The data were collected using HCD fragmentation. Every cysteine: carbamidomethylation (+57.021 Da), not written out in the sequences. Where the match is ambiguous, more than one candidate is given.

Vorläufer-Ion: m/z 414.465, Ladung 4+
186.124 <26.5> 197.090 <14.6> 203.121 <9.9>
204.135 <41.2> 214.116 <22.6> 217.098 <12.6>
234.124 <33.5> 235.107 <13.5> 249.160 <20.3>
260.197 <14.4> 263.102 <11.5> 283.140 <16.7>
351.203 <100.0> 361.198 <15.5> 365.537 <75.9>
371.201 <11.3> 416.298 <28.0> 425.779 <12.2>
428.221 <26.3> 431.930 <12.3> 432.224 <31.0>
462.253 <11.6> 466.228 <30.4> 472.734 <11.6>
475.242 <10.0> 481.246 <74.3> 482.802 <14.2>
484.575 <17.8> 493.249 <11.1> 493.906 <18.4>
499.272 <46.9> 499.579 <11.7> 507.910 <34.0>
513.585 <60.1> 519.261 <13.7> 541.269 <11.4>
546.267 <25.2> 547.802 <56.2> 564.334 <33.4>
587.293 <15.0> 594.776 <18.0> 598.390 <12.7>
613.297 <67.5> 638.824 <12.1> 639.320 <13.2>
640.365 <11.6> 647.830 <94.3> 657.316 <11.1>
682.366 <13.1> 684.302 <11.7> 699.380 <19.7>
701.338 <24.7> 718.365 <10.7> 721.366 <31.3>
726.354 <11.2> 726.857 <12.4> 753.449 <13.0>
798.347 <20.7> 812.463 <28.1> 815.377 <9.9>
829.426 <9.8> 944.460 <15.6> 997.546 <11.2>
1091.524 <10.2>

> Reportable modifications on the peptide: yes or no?
No, none to report.

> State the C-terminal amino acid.
Lysine, symbol K.

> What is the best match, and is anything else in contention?
VNFGRPEGGKFDFGK
Probability correct: 0.99

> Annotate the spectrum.
204.135 = y2, 351.203 = y3, 466.228 = y4, 613.297 = y5, 371.201 = y6++, 428.221 = y8++, 541.269 = y10++, 647.830 = y12++, 432.224 = y12+++, 721.366 = y13++, 481.246 = y13+++, 519.261 = y14+++, 214.116 = b2, 726.354 = b13++, 484.575 = b13+++, 638.824 = y12-H2O++, 639.320 = y12-NH3++, 197.090 = b2-NH3, 186.124 = a2, 235.107 = int FD-CO, 263.102 = int FD, 361.198 = int FGR, 475.242 = int NFGR, 726.857 = b13++ M+1

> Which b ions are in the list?
b2 and b13.

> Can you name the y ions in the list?
y2, y3, y4, y5, y6, y8, y10, y12, y13 and y14.